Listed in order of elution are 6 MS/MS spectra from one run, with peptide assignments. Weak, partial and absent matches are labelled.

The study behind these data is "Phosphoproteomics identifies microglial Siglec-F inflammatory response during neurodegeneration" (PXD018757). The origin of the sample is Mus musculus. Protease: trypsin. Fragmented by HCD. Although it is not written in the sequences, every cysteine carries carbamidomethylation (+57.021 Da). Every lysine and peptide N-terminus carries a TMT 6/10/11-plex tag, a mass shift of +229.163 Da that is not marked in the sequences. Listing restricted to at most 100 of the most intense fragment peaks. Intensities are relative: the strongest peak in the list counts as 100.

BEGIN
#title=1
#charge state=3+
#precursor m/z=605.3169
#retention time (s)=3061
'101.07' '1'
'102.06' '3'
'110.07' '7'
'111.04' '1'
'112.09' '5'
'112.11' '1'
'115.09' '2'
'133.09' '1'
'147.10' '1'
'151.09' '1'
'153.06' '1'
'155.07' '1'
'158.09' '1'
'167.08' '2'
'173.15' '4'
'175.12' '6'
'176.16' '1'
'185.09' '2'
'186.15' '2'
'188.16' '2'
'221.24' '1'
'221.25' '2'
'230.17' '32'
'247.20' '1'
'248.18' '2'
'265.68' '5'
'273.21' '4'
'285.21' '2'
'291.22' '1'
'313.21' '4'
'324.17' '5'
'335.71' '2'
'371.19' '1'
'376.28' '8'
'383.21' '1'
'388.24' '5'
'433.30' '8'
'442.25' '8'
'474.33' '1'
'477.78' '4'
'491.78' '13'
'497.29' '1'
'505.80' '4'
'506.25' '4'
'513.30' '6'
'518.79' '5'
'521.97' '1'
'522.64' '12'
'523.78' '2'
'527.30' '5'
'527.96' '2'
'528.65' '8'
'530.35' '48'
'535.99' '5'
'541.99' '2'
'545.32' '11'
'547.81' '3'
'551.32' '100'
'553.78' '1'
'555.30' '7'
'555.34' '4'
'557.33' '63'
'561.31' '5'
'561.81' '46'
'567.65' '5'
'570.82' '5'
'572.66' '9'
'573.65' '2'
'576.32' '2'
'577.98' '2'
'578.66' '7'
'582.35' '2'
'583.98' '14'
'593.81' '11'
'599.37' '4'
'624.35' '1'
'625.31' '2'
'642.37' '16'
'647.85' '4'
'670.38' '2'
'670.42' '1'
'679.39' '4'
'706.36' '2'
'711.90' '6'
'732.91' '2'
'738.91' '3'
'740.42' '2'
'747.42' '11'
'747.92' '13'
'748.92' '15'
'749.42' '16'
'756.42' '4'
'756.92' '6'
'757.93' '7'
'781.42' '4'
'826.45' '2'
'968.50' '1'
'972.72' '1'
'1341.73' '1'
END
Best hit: M(ox)ELSPSRAS(ph)PGK (secure, 98%)
Explained intensity: 28%
Bond coverage: 6 of 11
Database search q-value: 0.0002
Interpreted peaks: y1+ +K 376.28; y2+ +G 433.30; y3+ +P 530.35; y3++ 265.68; b2+ +M(ox)E 506.25; b4+ +LS 706.36; b7++ +PSR 523.78; y4-H3PO4+ 599.37; y5-H3PO4+ 670.42; y5-H3PO4++ 335.71; y8-H3PO4++ 505.80; y11-H3PO4++ 670.38; b2-CH4SO+ 442.25; b3-CH4SO+ 555.34; b4-CH4SO+ 642.37; b6-CH4SO+ 826.45; b9-H3PO4++ 593.81; precursor-H3PO4+++ 572.66; precursor-CH4SO+++ 583.98; immonium E 102.06; immonium R-NH3 112.09; intact tag 230.17

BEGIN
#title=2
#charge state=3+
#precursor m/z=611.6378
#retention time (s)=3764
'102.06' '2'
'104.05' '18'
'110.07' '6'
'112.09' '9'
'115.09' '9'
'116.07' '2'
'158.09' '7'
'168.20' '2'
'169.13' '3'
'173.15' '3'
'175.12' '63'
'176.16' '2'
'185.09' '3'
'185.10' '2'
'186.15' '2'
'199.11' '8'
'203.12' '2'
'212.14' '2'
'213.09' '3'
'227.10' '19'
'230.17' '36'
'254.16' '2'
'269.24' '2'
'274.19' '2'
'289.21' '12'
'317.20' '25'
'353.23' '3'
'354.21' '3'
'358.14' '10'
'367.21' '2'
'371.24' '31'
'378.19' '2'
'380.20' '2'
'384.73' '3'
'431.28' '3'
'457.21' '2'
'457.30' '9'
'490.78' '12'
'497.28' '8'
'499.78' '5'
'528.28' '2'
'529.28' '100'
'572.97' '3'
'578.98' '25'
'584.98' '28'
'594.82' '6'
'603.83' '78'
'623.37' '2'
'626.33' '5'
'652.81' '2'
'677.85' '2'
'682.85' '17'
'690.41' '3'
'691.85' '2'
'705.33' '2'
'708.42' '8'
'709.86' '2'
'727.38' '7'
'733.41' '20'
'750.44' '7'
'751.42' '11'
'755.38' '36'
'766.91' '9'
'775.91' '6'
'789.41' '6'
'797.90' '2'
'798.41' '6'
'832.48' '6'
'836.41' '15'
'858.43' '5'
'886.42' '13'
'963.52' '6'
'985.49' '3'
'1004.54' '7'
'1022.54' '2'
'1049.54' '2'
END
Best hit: SPDPEMVPRGS(ph)PVR (secure, 99%)
Explained intensity: 72%
Bond coverage: 9 of 13
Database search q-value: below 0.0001
Interpreted peaks: y1+ +R 175.12; y2+ +V 274.19; y3+ +P 371.24; y11++ 652.81; b1+ +S 317.20; b3+ +PD 529.28; b4+ +P 626.33; b5+ +E 755.38; b6+ +M 886.42; b7+ +V 985.49; y1-NH3+ 158.09; y3-H2O+ 353.23; y3-NH3+ 354.21; y5-H3PO4+ 497.28; y7-H3PO4+ 750.44; y9-H3PO4++ 490.78; y11-H3PO4++ 603.83; y13-H3PO4++ 709.86; b11-H3PO4++ 682.85; a1+ 289.21; a5+ 727.38; a6+ 858.43; precursor-H3PO4+++ 578.98; int(PD-CO) 185.09; int(PE-CO) 199.11; int(PD) 213.09; int(PE) 227.10; int(PR) 254.16; int(PEM) 358.14; int(PEMV) 457.21; immonium E 102.06; immonium M 104.05; immonium R-NH3 112.09; intact tag 230.17

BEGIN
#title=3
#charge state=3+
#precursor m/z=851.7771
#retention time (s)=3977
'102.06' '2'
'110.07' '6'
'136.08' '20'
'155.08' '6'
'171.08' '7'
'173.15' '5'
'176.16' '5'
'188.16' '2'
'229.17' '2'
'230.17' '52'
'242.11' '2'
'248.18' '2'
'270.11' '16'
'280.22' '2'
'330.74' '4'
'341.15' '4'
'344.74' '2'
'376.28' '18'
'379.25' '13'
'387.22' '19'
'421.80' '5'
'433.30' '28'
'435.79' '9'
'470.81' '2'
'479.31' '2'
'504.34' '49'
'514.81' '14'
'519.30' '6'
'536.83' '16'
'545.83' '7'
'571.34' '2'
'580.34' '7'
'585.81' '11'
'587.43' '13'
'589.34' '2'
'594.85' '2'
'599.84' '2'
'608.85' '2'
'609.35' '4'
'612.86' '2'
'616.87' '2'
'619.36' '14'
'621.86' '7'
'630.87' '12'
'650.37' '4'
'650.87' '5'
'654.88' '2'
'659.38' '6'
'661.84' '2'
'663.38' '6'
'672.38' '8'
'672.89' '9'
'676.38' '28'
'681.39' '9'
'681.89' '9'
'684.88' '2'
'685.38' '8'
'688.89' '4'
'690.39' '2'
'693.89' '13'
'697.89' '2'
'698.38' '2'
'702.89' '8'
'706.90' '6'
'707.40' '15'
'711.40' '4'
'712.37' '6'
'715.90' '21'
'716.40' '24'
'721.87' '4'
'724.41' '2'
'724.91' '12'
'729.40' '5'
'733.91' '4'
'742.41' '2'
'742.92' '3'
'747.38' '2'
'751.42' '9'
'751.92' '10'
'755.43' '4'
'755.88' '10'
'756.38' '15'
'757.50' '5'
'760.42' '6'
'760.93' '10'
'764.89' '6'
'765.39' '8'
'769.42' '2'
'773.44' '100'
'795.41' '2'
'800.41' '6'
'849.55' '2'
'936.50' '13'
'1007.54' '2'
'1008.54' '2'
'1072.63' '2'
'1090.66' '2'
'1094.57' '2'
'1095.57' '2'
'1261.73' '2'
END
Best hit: KTS(ph)LSDSTTSAYPGDAGK (probable, 95%)
Explained intensity: 62%
Bond coverage: 12 of 17
Interpreted peaks: y1+ +K 376.28; y2+ +G 433.30; y3+ +A 504.34; y4+ +D 619.36; y5+ +G 676.38; y6+ +P 773.44; y6++ 387.22; y7+ +Y 936.50; y8+ +A 1007.54; y9+ +S 1094.57; b1+ +K 587.43; b2++ +T 344.74; b6++ 585.81; y6-H2O+ 755.43; b3-H3PO4+ 757.50; b3-H3PO4++ 379.25; b4-H3PO4++ 435.79; b5-H3PO4++ 479.31; b5-H2O++ 519.30; b6-H3PO4+ 1072.63; b6-H3PO4++ 536.83; b7-H3PO4++ 580.34; b8-H3PO4++ 630.87; b9-H3PO4++ 681.39; b10-H3PO4++ 724.91; b10-H2O++ 764.89; b11-H3PO4++ 760.42; b11-H2O++ 800.41; int(PG) 155.08; int(PGD) 270.11; int(PGDA) 341.15; immonium Y 136.08; intact tag 230.17; b9-H3PO4++ 13C 681.89; b11-H3PO4++ 13C 760.93; b10-H2O++ 13C 765.39; y8+ 13C 1008.54; y9+ 13C 1095.57

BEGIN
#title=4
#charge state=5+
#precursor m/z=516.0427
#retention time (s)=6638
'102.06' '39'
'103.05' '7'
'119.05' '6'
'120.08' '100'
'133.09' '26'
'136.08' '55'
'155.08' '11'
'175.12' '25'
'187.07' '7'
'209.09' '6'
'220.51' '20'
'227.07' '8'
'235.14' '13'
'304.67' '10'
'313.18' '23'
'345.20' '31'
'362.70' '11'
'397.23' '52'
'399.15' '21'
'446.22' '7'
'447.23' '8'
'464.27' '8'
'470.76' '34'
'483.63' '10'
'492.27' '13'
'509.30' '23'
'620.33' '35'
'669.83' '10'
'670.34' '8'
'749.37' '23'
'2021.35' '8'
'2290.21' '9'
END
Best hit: DFQEYVEPGEDFPAS(ph)PQRR (secure, 99%)
Explained intensity: 74%
Bond coverage: 6 of 18
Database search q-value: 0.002
Interpreted peaks: y1+ +R 175.12; y7++ 446.22; b1+ +D 345.20; b2+ +F 492.27; b3+ +Q 620.33; b4+ +E 749.37; y5-H3PO4++ 313.18; y7-H3PO4++ 397.23; y8-H3PO4++ 470.76; y12-H3PO4++ 669.83; a2+ 464.27; int(PG) 155.08; int(GE) 187.07; int(PGED) 399.15; immonium E 102.06; immonium F 120.08; immonium Y 136.08

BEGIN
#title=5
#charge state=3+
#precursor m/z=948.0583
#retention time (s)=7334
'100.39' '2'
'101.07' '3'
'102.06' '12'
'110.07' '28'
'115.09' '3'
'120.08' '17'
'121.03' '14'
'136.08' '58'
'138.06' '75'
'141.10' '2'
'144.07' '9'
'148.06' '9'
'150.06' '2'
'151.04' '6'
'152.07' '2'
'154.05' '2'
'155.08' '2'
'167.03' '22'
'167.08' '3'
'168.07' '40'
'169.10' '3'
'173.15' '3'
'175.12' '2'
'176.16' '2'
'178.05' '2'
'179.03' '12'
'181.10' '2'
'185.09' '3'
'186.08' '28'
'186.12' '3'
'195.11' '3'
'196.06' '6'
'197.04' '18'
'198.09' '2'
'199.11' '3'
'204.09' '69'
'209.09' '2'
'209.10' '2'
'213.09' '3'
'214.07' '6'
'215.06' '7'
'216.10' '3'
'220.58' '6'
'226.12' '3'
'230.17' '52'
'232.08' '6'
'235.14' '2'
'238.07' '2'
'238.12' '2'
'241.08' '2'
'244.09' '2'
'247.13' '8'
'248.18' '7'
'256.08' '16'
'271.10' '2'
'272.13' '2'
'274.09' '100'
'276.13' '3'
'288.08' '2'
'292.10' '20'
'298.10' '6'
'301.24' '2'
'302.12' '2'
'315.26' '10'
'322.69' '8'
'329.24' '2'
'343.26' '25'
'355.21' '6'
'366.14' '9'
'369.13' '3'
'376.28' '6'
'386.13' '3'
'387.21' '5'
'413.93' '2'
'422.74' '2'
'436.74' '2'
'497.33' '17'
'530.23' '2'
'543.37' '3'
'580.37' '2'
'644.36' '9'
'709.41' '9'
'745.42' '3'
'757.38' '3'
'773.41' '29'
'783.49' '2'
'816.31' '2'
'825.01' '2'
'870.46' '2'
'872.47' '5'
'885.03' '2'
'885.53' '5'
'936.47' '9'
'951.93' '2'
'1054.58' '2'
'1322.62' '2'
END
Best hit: LPGM(ox)EYVDGDFQCHAFDS(ph)SNVE (uncertain, 50%); else LPGM(ox)EYVDGDFQCHAFDSS(ph)NVE (uncertain, 40%)
Interpreted peaks, assuming the first: y1+ +E 148.06; y2+ +V 247.13; b1+ +L 343.26; b3+ +PG 497.33; b4+ +M(ox) 644.36; b5+ +E 773.41; b6+ +Y 936.47; b10+ 1322.62; b4-CH4SO+ 580.37; b5-CH4SO+ 709.41; b6-CH4SO+ 872.47; a1+ 315.26; a5+ 745.42; int(VDG) 272.13; int(DGD) 288.08; int(PGM(ox)) 302.12; int(CHA) 369.13; immonium Q 101.07; immonium E 102.06; immonium H 110.07; immonium F 120.08; immonium Y 136.08; intact tag 230.17

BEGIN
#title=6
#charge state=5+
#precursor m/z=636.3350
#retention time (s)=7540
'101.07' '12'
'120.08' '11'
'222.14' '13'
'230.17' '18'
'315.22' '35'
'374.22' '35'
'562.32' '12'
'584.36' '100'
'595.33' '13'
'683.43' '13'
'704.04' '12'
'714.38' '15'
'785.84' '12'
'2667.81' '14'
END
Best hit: GSPIVQEPEEASEPKEESS(ph)PRK (uncertain, 45%); else GSPIVQEPEEAS(ph)EPKEESSPRK (outside chance, 5%); else GSPIVQEPEEASEPKEES(ph)SPRK (outside chance, 5%)
Interpreted peaks, assuming the first: y3++ +PRK 315.22; b2+ +GS 374.22; b4+ +PI 584.36; b5+ +V 683.43; immonium Q 101.07; intact tag 230.17